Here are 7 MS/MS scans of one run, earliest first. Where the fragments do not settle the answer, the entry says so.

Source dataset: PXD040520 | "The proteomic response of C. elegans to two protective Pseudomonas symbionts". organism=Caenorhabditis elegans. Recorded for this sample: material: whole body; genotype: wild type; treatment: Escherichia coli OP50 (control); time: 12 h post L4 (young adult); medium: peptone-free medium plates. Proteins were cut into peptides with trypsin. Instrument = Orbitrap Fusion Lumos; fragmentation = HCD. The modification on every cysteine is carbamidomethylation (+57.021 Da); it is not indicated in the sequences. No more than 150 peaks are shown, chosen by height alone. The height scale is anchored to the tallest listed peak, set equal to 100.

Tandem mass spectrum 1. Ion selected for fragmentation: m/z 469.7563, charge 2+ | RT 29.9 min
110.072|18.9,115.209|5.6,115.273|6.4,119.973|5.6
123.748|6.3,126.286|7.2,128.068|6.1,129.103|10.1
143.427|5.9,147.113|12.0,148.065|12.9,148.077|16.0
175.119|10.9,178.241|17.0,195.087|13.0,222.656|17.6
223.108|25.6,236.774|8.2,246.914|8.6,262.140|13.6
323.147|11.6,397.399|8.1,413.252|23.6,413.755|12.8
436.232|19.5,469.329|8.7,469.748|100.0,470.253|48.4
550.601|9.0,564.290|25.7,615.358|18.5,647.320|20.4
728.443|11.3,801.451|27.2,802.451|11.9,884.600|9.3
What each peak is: 147.113 y1+ +K, 262.140 y2+ +D, 801.451 y8+, 195.087 b2+ +HG, 323.147 b4+ +GA, 436.232 b5+ +I, 564.290 b6+ +Q, 129.103 y1-H2O+, 110.072 imm H, 802.451 y8+ iso1
Putative peptide: HGGAIQLDK
Confidence: 0.50
Alternative assignments: HGGALQLDK, probability 0.50

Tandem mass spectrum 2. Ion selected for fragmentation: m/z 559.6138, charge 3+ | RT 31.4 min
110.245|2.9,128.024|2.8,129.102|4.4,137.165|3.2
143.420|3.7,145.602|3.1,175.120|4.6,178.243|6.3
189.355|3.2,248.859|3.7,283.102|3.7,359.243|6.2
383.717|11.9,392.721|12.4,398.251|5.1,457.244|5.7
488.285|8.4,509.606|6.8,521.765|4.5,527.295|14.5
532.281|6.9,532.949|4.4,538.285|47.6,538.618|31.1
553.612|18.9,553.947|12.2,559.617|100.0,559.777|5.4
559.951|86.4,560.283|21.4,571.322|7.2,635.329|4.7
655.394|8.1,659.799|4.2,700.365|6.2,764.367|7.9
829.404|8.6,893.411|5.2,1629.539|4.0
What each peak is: 175.120 y1+ +R, 359.243 y3+ +AL, 488.285 y4+ +E, 635.329 y5+ +M[+15.9949], 764.367 y6+ +E, 893.411 y7+ +E, 398.251 b3+ +RLQ, 527.295 b4+ +E, 655.394 b5+ +K, 392.721 b6++ +E, 457.244 b7++ +E, 521.765 b8++ +E, 659.799 b10++ +M[+15.9949]E, 571.322 y5-CH4SO+, 700.365 y6-CH4SO+, 829.404 y7-CH4SO+, 383.717 b6-H2O++, 538.285 precursor-CH4SO+++, 553.612 precursor-H2O+++, 559.617 precursor+++, 538.618 precursor-CH4SO+++ iso1, 553.947 precursor-H2O+++ iso1, 559.951 precursor+++ iso1, 560.283 precursor+++ iso2
Putative peptide: RLQEKEEEM[+15.9949]EALR
Confidence: 0.99
Alternative assignments: none
Modified residues: oxidation on M9; Share of listed intensity explained: 87%; Bond coverage: 9 of 12; Source protein: Paramyosin (unc-15, P10567); Taxon: Caenorhabditis elegans; Stretches of unproven order: R1-Q3, A11-L12

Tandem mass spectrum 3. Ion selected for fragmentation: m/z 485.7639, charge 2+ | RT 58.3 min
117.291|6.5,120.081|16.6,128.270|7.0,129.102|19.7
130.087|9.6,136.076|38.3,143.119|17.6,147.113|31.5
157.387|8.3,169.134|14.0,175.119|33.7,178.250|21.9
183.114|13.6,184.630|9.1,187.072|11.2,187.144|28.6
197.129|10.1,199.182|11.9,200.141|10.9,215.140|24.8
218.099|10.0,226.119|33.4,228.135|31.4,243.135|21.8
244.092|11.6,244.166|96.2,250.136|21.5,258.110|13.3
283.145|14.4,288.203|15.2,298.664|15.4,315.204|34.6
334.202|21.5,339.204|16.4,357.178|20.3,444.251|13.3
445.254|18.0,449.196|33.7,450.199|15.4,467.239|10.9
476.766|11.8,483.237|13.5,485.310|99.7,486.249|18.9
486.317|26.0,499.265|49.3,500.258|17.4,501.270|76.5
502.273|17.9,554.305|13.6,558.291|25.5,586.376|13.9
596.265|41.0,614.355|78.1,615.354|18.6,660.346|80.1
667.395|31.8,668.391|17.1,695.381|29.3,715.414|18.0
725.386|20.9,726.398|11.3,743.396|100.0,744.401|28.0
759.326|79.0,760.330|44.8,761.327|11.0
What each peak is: 147.113 y1+ +K, 244.166 y2+ +P, 315.204 y3+ +A, 444.251 y4+ +E, 501.270 y5+ +G, 614.355 y6+ +I, 743.396 y7+ +E, 228.135 b3+ +GGI, 357.178 b4+ +E, 129.102 y1-H2O+, 130.087 y1-NH3+, 725.386 y7-H2O+, 200.141 a3+, 258.110 GEA internal, 502.273 y5+ iso1, 615.354 y6+ iso1, 744.401 y7+ iso1
Putative peptide: GGIEIGEAPK
Confidence: 0.99
Alternative assignments: none
Modified residues: none; Share of listed intensity explained: 34%; Bond coverage: 7 of 9; Source protein: Pyridoxal phosphate homeostasis protein (F09E5.8, P52057); Taxon: Caenorhabditis elegans; Stretches of unproven order: G1-I3
Another precursor seems to contribute: LNRDPVYFCNR (3+, m/z 485.24): 175.119 y1+, 449.196 y3+, 499.265 b4+, 596.265 y4+, 759.326 y5+

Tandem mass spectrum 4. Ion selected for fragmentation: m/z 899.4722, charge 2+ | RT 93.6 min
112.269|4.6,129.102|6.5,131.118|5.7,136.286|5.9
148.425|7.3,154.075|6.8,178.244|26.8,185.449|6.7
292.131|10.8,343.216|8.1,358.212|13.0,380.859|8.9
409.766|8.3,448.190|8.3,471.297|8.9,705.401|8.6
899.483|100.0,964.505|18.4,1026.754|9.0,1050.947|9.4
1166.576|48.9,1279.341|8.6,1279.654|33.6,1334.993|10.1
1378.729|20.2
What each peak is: 358.212 y4+, 471.297 y5+ +L, 705.401 y7+ +SF, 964.505 y10+ +TGT, 1166.576 y12+ +SD, 1279.654 y13+ +I, 1378.729 y14+ +V, 129.102 y1-H2O+, 899.483 precursor++, 292.131 YQ internal
Putative peptide: KYQVISDTGTSFLGGPK
Confidence: 0.90
Alternative assignments: none
Modified residues: none; Share of listed intensity explained: 67%; Bond coverage: 7 of 16; Stretches of unproven order: K1-Q3, S6-D7, T8-T10, S11-F12, G14-K17

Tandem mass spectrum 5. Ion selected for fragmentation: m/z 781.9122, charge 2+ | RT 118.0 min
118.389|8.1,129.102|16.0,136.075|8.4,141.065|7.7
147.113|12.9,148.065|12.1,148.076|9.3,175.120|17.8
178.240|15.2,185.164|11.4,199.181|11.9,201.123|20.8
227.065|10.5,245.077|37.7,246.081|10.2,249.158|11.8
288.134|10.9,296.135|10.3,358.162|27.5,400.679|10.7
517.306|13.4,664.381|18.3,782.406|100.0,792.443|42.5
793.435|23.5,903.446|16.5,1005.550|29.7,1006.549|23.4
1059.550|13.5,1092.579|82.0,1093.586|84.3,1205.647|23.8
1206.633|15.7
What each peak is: 175.120 y1+ +R, 517.306 y5+, 664.381 y6+ +F, 792.443 y7+ +Q, 1005.550 y9+ +NV, 1092.579 y10+ +S, 245.077 b2+ +ED, 358.162 b3+ +I, 227.065 b2-H2O+, 201.123 IS internal, 246.081 b2+ iso1, 1006.549 y9+ iso1, 1093.586 y10+ iso1
Putative peptide: EDIISNVQFATAVR
Confidence: 0.99
Alternative assignments: none
Modified residues: none; Share of listed intensity explained: 54%; Bond coverage: 8 of 13; Source protein: CCR4-NOT transcription complex subunit let-711 (let-711, Q20937); Taxon: Caenorhabditis elegans; Stretches of unproven order: E1-D2, N6-V7, A10-V13

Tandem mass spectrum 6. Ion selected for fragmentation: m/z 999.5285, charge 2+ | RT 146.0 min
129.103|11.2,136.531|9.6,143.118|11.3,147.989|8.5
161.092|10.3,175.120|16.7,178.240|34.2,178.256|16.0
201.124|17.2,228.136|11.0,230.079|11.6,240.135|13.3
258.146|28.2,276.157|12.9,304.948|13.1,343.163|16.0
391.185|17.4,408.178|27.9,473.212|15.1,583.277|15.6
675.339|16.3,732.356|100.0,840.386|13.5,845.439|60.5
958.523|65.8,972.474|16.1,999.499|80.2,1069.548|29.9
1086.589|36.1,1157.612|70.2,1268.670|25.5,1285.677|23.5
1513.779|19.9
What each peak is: 276.157 y2+ +EK, 391.185 y3+ +D, 675.339 y6+ +GNL, 732.356 y7+ +G, 845.439 y8+ +L, 958.523 y9+ +L, 1086.589 y10+ +Q, 1157.612 y11+ +A, 1285.677 y12+ +Q, 1513.779 y14+ +DL, 258.146 b3+ +GIS, 129.103 y1-H2O+, 1069.548 y10-NH3+, 1268.670 y12-NH3+, 240.135 b3-H2O+, 583.277 b6-NH3+, 143.118 a2+, 201.124 IS internal, 228.136 LN internal, 230.079 ND internal, 343.163 LND internal
Putative peptide: GISLNDLQAQLLGGNLDEK
Confidence: 0.99
Alternative assignments: none
Modified residues: none; Share of listed intensity explained: 70%; Bond coverage: 11 of 18; Source protein: Valine--tRNA ligase (glp-4, Q9U1Q4); Taxon: Caenorhabditis elegans; Stretches of unproven order: G1-S3, L4-N5, D6-L7, G14-L16, E18-K19

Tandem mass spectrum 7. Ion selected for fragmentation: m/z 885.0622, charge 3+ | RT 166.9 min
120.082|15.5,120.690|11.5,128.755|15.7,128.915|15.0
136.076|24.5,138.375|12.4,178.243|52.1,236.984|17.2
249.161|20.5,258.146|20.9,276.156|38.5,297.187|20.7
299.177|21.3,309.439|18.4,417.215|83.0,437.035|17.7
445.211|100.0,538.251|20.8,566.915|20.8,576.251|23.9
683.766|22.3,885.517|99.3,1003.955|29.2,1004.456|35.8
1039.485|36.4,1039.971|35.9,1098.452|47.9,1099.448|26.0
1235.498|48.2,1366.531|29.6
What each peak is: 276.156 y2+ +EK, 538.251 y4+ +FD, 1098.452 y9+, 1235.498 y10+ +H, 1366.531 y11+ +M, 683.766 y11++, 1003.955 y17++, 1039.485 y18++ +A, 445.211 b4+, 576.251 b5+ +M, 258.146 y2-H2O+, 417.215 a4+, 120.082 imm F, 136.076 imm Y, 1004.456 y17++ iso1, 1099.448 y9+ iso1
Putative peptide: [-17.0265]-QGYIMATQIGQIMHGMEQDFDEK
Confidence: 0.90
Alternative assignments: none
Modified residues: cyclisation to pyroglutamate on the N-terminus; Share of listed intensity explained: 61%; Bond coverage: 8 of 22; Source protein: EF-hand domain-containing protein (pat-10, G5EF37); Taxon: Caenorhabditis elegans; Stretches of unproven order: Q1-I4, T7-I12, G15-D19, F20-D21, E22-K23